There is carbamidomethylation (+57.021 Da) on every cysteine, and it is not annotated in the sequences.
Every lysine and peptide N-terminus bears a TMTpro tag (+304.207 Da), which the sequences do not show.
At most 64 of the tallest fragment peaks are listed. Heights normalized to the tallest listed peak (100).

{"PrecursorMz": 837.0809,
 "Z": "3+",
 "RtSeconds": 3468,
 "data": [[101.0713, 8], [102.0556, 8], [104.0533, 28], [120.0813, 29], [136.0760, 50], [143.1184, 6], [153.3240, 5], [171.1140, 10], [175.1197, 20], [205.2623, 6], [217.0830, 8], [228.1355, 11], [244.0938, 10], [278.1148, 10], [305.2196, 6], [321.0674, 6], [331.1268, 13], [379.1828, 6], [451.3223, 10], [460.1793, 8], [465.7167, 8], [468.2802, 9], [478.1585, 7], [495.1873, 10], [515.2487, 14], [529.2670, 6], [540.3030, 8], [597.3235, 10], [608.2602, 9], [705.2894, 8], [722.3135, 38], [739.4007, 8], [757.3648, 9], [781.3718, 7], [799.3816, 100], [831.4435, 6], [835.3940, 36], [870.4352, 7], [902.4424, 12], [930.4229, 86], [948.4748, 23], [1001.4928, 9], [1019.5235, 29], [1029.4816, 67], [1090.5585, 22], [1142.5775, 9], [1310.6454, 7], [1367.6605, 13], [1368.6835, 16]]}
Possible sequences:
1. YESDMVIGGYAALINLCCR, 99%
Molecular formula: C102[13C]7H174N26[15N]2O33S3 | Calculated mass: 2508.2136 Da | Precursor mass error: +2.9 ppm | Intensity explained: 77% | Bonds covered: 15 of 18 | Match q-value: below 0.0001 | Protein: Leucine-rich PPR motif-containing protein, mitochondrial (Lrpprc, Q6PB66) | Organism: Mus musculus | Order taken from the database: S3-D4, G9-Y10
Identified fragments: 175.1197 y_1, 495.1873 y_3, 608.2602 y_4, 722.3135 y_5, 835.3940 y_6, 948.4748 y_7, 1019.5235 y_8, 1090.5585 y_9, 1310.6454 y_11, 1367.6605 y_12, 468.2802 b_1, 597.3235 b_2, 799.3816 b_4, 930.4229 b_5, 1029.4816 b_6, 1142.5775 b_7, 478.1585 y_3-NH3, 705.2894 y_5-NH3, 781.3718 b_4-H2O, 1001.4928 a_6, 143.1184 int IG-CO, 171.1140 int IG, 217.0830 int ES, 228.1355 int IN, 278.1148 int GGY, 321.0674 int CC, 102.0556 E immonium, 104.0533 M immonium, 136.0760 Y immonium

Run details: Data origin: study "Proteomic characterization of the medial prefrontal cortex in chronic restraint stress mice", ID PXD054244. Organism(s): Mus musculus. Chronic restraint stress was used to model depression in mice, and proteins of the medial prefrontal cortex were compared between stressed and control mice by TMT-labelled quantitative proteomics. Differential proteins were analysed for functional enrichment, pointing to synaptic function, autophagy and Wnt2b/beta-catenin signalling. The proteins were cleaved with trypsin. The spectra were recorded on Orbitrap Fusion Lumos.